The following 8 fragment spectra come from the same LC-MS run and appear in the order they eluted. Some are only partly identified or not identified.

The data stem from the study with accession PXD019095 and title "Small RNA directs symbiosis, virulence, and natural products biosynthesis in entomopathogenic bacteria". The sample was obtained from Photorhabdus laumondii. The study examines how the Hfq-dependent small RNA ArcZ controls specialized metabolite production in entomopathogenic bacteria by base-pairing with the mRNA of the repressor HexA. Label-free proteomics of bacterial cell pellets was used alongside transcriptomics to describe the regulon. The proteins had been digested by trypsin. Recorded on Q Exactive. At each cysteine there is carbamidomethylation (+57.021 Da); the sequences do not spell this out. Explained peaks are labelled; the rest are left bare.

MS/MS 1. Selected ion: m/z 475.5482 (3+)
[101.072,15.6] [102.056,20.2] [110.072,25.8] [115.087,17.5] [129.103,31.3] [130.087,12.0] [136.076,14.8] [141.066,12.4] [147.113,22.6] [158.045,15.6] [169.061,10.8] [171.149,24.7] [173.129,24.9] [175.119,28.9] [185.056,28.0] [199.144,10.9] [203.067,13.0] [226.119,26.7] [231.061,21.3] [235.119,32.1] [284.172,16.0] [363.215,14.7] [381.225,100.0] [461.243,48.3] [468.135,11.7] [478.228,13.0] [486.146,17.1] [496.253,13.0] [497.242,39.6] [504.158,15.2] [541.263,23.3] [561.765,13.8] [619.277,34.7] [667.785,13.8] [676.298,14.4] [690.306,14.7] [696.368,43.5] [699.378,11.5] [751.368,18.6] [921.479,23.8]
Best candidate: unknown

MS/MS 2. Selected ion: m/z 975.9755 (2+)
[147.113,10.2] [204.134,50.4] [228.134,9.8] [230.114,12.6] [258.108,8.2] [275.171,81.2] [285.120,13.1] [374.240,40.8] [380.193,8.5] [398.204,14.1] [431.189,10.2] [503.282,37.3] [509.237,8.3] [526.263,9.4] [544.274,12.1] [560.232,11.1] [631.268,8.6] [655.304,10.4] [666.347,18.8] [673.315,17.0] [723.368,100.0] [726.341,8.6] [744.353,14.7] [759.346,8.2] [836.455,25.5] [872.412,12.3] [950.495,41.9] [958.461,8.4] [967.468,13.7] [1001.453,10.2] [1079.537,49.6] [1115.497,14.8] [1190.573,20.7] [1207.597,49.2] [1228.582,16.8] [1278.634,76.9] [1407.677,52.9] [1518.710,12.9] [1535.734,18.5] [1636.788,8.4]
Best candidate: none found

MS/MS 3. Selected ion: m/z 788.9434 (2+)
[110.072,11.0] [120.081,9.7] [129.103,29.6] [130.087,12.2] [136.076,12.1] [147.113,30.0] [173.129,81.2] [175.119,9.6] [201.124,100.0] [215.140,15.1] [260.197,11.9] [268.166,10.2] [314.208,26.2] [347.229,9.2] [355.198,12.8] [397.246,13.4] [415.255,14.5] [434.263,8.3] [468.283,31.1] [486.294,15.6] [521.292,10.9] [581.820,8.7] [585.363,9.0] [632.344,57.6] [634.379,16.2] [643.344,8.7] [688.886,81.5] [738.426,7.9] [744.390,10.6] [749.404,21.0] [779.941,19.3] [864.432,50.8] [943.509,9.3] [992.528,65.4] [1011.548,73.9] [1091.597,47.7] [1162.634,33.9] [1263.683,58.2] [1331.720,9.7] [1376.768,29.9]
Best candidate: no peptide assigned

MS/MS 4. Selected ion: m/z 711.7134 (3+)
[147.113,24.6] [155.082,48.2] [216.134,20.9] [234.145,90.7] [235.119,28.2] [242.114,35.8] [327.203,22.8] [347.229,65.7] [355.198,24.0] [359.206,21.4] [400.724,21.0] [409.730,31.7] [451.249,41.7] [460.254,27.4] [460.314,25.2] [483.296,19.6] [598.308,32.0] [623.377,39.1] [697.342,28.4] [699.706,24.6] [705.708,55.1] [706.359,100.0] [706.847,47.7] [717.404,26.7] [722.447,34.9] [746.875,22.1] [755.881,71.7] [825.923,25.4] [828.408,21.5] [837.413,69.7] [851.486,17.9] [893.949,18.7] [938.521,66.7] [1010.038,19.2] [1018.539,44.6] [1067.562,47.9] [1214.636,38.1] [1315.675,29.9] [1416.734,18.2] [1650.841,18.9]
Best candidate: no reliable match

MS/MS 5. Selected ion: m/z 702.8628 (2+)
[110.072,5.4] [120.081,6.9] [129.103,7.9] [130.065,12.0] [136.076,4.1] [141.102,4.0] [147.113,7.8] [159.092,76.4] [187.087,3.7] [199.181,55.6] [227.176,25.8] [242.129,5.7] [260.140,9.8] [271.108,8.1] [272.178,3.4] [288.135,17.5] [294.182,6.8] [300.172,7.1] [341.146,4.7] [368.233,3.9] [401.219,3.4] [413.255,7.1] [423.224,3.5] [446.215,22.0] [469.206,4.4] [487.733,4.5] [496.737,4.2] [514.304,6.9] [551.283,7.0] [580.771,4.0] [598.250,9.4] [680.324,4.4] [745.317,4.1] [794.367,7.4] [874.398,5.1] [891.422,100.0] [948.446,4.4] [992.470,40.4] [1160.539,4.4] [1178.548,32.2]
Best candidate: no reliable match

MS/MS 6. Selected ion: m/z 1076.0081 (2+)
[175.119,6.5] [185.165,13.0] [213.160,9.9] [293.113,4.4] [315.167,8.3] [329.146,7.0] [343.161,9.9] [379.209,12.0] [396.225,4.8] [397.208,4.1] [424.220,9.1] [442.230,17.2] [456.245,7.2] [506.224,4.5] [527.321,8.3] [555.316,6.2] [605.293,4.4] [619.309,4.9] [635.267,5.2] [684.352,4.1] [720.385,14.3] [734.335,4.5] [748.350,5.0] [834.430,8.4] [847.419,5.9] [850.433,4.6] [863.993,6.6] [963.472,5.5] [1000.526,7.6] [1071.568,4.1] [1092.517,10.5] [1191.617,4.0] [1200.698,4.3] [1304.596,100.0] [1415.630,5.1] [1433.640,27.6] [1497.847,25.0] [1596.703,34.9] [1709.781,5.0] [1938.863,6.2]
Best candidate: not identified

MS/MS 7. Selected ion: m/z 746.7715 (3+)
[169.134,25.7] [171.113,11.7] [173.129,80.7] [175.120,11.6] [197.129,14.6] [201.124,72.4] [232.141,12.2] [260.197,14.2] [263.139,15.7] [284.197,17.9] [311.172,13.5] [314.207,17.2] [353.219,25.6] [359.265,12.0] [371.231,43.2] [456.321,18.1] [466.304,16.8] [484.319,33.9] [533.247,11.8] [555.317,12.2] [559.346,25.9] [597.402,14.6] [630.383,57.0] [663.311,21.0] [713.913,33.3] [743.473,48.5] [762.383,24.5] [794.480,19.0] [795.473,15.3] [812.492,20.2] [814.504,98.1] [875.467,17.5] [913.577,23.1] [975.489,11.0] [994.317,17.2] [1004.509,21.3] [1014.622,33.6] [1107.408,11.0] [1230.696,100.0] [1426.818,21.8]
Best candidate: unassigned

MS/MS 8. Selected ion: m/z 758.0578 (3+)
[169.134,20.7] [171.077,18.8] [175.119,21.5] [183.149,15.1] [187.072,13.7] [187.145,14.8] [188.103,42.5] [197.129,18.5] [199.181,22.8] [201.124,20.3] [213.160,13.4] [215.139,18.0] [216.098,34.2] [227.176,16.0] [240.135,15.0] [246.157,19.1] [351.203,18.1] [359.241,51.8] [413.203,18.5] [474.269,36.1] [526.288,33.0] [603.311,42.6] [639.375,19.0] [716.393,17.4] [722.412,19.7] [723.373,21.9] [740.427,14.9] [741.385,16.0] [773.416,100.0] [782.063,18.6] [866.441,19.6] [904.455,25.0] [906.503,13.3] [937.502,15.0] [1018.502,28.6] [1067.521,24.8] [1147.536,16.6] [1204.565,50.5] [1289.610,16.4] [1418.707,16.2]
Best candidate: unassigned